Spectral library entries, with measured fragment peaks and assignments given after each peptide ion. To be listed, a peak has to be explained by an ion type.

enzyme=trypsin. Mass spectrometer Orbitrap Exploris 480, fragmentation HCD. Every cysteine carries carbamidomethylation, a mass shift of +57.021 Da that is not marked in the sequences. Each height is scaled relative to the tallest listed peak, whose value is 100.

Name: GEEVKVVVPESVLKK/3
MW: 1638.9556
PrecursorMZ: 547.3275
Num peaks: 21
102.055 32 Imm-E
129.103 82 y1-H2O+
130.087 9 y1-NH3+
147.113 21 y1+
159.077 13 a2+
187.072 16 b2+
199.108 7 int(PE-CO)
227.103 10 int(PE)
242.187 6 int(LK)
316.114 9 b3+
357.215 8 int(EVK)
391.743 6 y7-H2O++
400.749 86 y7++
413.207 6 int(VPES)
426.308 11 int(VKVV)
574.394 22 y5+
624.333 8 b6-H2O+
642.349 35 b6+
741.417 78 b7+
800.490 100 y7+
840.486 35 b8+
Posterior probability: 99%